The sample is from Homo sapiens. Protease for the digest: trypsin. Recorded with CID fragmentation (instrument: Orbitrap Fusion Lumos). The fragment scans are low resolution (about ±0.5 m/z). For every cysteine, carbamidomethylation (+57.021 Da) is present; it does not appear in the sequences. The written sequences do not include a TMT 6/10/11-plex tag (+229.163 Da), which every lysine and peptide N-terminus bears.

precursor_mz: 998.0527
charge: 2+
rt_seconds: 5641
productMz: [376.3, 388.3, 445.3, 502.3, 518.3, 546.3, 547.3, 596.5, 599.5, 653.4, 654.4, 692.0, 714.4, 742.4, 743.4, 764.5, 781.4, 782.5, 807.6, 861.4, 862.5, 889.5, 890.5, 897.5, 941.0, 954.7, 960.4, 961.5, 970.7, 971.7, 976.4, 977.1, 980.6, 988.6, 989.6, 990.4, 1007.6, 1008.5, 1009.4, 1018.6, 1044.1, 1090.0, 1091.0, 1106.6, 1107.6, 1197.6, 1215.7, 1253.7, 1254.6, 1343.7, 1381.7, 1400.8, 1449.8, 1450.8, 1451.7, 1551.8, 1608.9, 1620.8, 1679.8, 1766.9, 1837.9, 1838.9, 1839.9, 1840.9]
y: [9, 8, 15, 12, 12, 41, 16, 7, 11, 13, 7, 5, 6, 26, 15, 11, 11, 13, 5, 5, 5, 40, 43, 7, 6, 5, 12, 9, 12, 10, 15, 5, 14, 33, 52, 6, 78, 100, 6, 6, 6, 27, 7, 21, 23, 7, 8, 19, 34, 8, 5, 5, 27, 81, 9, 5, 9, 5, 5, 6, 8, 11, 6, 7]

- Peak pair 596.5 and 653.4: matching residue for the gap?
  The residue matching the gap of 56.9 is glycine (G), residue mass 57.0.

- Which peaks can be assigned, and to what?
  376.3 (y1), 596.5 (y3), 653.4 (y4), 781.4 (y5), 1007.6 (y7), 1106.6 (y8), 1253.7 (y9), 1449.8 (y11), 388.3 (b2), 445.3 (b3), 546.3 (b4), 742.4 (b6), 889.5 (b7), 988.6 (b8), 764.5 (y5-17), 970.7 (b8-18), 1381.7 (b12-18), 518.3 (a4), 714.4 (a6), 861.4 (a7), 547.3 (b4 13C), 654.4 (y4 13C), 743.4 (b6 13C), 971.7 (b8-18 13C)

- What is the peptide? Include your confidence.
  SAGTPVFVPEQGGYK (0.99)

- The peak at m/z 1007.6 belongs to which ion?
  The ion at m/z 1007.6 is y7, corresponding to the last 7 residues (PEQGGYK), charge 1+.

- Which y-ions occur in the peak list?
  y1, y3, y4, y5, y7, y8, y9 and y11.